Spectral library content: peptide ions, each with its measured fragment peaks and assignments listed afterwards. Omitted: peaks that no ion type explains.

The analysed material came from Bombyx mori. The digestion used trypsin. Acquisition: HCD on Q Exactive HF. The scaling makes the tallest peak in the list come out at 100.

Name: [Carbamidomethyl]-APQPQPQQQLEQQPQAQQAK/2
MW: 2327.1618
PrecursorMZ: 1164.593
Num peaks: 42
198.1241 20 a2+
226.1191 64 b2+
297.1563 9 int. PQA
337.1512 11 b3-NH3+
346.2090 11 y3+
354.1779 43 b3+
425.2150 11 int. QPQA
434.2038 7 b4-NH3+
451.2304 18 b4+
474.2678 10 y4+
482.2360 9 int. QPQQ
545.3051 18 y5+
551.2943 8 a5+
553.2734 9 int. PQAQQ
579.2896 45 b5+
595.3211 7 int. PQQQL
707.3456 9 int. PQPQQQ
724.3639 9 int. PQQQLE
753.3911 7 y7-NH3+
770.4163 100 y7+
866.9358 7 y15-NH3++
875.4484 29 y15++
881.4499 14 y8-NH3+
898.4765 13 y8+
932.4587 10 b8+
979.4918 8 y17-NH3++
988.0048 37 y17++
1009.5096 8 y9-NH3+
1026.5358 13 y9+
1060.5171 9 b9+
1100.5613 13 y19++
1155.5806 20 y10+
1156.5814 24 b10-NH3+
1268.6631 15 y11+
1302.6509 8 b11+
1396.7228 11 y12+
1430.7074 10 b12+
1524.7770 8 y13+
1558.7659 16 b13+
1732.8663 8 y15-NH3+
1749.8904 53 y15+
1975.0011 20 y17+
How sure: 85%

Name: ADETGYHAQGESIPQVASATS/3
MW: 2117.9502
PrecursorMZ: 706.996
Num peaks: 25
136.0760 60 immonium Y
159.0768 47 a2+
187.0717 63 b2+
189.0874 35 y2-H2O+
207.0982 100 y2+
260.1248 25 y3-H2O+
325.1880 62 int. PQV
396.2252 39 int. PQVA
614.7485 32 b12-H2O++
623.7534 21 b12++
671.2893 26 b13-H2O++
680.2902 16 b13++
742.3757 44 y8-H2O+
760.3872 43 y8+
774.3058 15 b7+
792.8525 17 b15++
793.3532 20 b15++ iso1
842.3859 18 b16++
845.3436 16 b8+
973.4028 27 b9+
1159.4667 24 b11+
1228.4893 61 b12-H2O+
1246.5005 51 b12+
1341.5743 46 b13-H2O+
1359.5846 86 b13+
How sure: 99%